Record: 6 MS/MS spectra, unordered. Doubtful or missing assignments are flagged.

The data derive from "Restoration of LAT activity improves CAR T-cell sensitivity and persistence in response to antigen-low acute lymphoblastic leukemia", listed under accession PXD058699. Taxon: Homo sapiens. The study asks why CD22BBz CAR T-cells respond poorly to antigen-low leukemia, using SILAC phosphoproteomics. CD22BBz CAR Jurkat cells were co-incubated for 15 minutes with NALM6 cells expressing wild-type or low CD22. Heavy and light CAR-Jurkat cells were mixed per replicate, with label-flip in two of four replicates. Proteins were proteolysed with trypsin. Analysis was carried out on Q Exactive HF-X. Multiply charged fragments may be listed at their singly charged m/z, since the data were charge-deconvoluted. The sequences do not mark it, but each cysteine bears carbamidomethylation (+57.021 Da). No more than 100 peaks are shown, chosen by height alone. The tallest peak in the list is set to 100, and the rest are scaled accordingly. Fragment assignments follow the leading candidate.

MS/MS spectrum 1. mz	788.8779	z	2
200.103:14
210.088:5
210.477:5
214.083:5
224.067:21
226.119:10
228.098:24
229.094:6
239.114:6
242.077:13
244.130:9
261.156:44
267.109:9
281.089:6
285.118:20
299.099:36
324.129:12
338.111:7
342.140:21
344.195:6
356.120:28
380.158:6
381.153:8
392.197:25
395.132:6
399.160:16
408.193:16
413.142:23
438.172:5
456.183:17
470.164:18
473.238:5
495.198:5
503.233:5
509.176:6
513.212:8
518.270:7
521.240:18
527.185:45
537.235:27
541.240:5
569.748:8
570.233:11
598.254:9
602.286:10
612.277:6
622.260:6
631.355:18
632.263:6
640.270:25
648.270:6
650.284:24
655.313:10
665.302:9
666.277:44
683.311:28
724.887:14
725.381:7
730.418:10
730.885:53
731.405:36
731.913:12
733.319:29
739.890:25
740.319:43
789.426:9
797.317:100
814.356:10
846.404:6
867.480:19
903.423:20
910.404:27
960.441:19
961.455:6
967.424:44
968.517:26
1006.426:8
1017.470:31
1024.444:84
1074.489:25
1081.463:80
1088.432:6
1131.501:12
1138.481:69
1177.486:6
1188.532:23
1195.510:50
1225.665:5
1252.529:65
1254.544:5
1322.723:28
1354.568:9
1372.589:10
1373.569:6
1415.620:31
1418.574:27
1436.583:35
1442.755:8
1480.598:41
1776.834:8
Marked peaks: 518.27 y5; 631.36 y6; 730.42 y7; 867.48 y8; 968.52 y9; 1225.67 y12; 1322.72 y13; 521.24 b10-H2O^2; 739.89 parent-H3PO4^2
Possible sequences: {"S(ph)SPSGITHVIASNAR": 0.60, "SS(ph)PSGITHVIASNAR": 0.30}

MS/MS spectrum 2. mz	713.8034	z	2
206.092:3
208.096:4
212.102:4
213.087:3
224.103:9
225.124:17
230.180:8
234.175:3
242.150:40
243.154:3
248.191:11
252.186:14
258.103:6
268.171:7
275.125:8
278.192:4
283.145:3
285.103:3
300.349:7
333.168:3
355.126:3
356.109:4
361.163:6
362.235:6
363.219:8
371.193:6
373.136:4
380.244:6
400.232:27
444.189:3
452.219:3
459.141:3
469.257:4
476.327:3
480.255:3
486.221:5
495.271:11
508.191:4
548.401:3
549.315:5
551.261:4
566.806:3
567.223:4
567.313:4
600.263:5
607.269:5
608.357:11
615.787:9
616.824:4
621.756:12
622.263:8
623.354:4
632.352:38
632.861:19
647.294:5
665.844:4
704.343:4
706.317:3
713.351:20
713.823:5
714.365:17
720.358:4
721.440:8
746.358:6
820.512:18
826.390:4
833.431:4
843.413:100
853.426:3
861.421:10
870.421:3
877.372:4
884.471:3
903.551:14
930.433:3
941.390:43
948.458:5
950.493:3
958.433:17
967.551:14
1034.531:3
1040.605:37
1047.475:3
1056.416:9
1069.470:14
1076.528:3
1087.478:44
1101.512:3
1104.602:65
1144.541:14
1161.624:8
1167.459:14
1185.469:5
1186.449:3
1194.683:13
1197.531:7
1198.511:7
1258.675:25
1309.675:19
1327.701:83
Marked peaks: 400.23 y3; 567.22 y4; 941.39 y7; 1056.42 y8; 1185.47 y9; 242.15 b2; 371.19 b3; 486.22 b4; 469.26 y4-H3PO4; 746.36 y6-H3PO4; 843.41 y7-H3PO4; 958.43 y8-H3PO4; 1087.48 y9-H3PO4; 1167.46 y9-H2O; 225.12 b2-NH3; 355.13 internal QED-H2O; 373.14 internal QED; 243.15 b2 M+1
Possible sequences: {"LQEDPNYS(ph)PQR": 0.99}
Order not fixed by the main ion series: L1-Q2, P5-Y7, P9-R11

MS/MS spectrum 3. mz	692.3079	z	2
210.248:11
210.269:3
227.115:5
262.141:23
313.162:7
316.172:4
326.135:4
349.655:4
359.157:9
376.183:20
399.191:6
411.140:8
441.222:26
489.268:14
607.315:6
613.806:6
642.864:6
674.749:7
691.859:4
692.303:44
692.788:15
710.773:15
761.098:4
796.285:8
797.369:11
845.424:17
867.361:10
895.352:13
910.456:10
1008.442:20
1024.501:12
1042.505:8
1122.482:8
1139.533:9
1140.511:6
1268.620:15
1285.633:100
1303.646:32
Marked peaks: 262.14 y2; 376.18 y3; 489.27 y4; 845.42 y7; 411.14 b3; 796.29 b6; 895.35 b7; 1008.44 b8; 1122.48 b9; 359.16 y3-NH3; 1042.51 y9-H3PO4; 227.12 b2-NH3; 313.16 b3-H3PO4; 441.22 b4-H3PO4; 349.66 b6-H3PO4^2; 797.37 b7-H3PO4; 399.19 b7-H3PO4^2; 910.46 b8-H3PO4; 1024.50 b9-H3PO4; 1139.53 b10-H3PO4; 867.36 a7
Possible sequences: {"SRS(ph)QPCVLNDK": 0.98}
Order not fixed by the main ion series: S1-S3, P5-C6, D10-K11

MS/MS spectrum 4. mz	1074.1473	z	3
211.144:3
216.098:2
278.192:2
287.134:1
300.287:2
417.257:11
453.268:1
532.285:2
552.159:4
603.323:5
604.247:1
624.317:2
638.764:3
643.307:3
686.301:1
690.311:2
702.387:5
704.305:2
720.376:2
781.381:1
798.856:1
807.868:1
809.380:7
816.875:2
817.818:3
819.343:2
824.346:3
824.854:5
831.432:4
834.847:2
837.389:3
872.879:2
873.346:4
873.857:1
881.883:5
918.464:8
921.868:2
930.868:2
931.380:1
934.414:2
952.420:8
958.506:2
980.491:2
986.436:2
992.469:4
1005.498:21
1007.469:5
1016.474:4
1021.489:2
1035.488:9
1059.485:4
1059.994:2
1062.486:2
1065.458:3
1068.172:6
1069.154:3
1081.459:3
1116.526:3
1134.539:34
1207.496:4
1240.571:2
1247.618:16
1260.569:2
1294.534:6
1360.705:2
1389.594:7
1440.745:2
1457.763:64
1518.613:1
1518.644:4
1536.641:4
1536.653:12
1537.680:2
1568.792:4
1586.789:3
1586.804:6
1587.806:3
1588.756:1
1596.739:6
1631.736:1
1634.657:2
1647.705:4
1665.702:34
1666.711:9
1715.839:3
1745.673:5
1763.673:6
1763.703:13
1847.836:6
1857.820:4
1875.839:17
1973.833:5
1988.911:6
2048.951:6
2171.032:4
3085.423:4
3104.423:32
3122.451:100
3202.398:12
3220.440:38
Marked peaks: 417.26 y3; 532.29 y4; 603.32 y5; 702.39 y6; 831.43 y7; 918.46 y8; 1005.50 y9; 1134.54 y10; 1247.62 y11; 624.32 y11^2; 1360.71 y12; 1457.76 y13; 1586.80 y14; 1715.84 y15; 643.31 b5; 837.39 b7; 952.42 b8; 1081.46 b9; 1634.66 b14; 817.82 b14^2; 1763.67 b15; 930.87 b16^2; 1973.83 b17; 1537.68 b27^2; 1116.53 y10-H2O; 1440.75 y13-NH3; 720.38 y13-H2O^2; 1568.79 y14-H2O; 2171.03 y20-H3PO4; 1240.57 y23-H3PO4^2; 934.41 b8-H2O; 1207.50 b11-H3PO4; 604.25 b11-H3PO4^2; 1294.53 b12-H3PO4; 704.31 b13-H3PO4^2; 1536.65 b14-H3PO4; 1665.70 b15-H3PO4; 1745.67 b15-H2O; 873.35 b15-H2O^2; 881.88 b16-H3PO4^2; 921.87 b16-H2O^2; 1875.84 b17-H3PO4; 1988.91 b18-H3PO4; 1059.49 b19-H3PO4^2; 1260.57 b23-H3PO4^2; 3220.44 parent; 211.14 internal PL; 1059.99 b19-H3PO4^2 M+1; 1587.81 y14 M+1; 1666.71 b15-H3PO4 M+1
Possible sequences: {"EDEIRGHDEGS(ph)SLEEPLIESSEVADNRK": 0.75, "EDEIRGHDEGSS(ph)LEEPLIESSEVADNRK": 0.20}

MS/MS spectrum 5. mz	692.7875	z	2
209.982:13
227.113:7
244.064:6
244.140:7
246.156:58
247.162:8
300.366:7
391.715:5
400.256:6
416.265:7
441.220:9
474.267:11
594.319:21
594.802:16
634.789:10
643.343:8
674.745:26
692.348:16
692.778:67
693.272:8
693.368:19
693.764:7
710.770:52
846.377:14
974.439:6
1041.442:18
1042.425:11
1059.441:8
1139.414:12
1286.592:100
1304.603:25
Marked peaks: 246.16 y2; 474.27 y4; 846.38 y7; 974.44 y8; 244.14 b2; 1139.41 b9; 227.11 b2-NH3; 441.22 b4-H3PO4; 1041.44 b9-H3PO4; 247.16 y2 M+1
Possible sequences: {"SRS(ph)QPCDLDAR": 0.95}
Order not fixed by the main ion series: S1-R2, P5-D7, L8-D9, A10-R11

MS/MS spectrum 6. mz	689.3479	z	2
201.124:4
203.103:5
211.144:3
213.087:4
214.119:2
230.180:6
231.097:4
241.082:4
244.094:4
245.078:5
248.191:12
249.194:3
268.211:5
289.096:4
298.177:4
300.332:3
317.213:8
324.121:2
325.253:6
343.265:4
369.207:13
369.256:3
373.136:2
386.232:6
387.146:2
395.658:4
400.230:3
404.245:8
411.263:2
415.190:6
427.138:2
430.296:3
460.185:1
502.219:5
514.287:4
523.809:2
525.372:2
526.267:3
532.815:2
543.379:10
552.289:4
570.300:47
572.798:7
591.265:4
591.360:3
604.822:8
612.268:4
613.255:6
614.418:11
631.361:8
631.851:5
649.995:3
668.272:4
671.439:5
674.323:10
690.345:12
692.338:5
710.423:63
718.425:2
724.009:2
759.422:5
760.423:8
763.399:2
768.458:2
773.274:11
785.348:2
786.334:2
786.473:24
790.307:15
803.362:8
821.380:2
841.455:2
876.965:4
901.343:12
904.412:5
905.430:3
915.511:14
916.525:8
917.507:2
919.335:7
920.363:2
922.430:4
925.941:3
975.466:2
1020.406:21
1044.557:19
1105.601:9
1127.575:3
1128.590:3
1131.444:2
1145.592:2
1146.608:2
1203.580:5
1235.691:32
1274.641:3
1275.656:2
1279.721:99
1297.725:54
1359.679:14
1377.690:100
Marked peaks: 710.42 y6; 400.23 b4; 668.27 b6; 975.47 b9; 1203.58 b11; 570.30 b6-H3PO4; 1105.60 b11-H3PO4; 1377.69 parent
Possible sequences: {"VSGRTS(ph)PPLLDR": 0.85, "VSGRT(ph)SPPLLDR": 0.05}
Order not fixed by the main ion series: V1-R4, T5-S6, P7-L9, L10-D11